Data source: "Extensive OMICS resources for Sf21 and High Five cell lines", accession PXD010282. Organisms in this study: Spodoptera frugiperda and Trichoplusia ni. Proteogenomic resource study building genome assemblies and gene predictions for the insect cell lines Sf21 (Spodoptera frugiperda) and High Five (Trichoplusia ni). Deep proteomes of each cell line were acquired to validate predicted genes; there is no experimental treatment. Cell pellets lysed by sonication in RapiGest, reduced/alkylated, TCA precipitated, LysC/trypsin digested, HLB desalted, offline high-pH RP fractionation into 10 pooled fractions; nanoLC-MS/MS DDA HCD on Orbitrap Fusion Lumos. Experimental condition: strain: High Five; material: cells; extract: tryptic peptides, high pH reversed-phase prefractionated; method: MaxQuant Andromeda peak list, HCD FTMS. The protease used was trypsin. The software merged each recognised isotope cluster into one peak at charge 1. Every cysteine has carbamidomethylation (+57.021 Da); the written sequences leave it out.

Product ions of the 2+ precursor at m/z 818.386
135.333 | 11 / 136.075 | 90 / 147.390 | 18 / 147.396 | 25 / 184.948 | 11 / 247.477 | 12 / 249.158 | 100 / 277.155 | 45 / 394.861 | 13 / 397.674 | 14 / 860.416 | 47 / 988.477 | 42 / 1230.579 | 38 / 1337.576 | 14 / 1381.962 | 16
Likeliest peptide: YLENQQSYYNSVK [0.90]
Chemical formula: C73H106N18O25
Explained intensity: 73%
Bond coverage: 4 of 12
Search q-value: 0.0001
Protein match: Uncharacterized protein LOC113505490 (LOC113505490, A0A7E5WV35)
Position in protein: 199-211
Order not shown by the fragments: Y1-L2, N4-Q5, S7-K13
Peak identities: 136.075 is Y immonium; 249.158 is a2; 277.155 is b2; 860.416 is y7; 988.477 is y8; 1230.579 is y10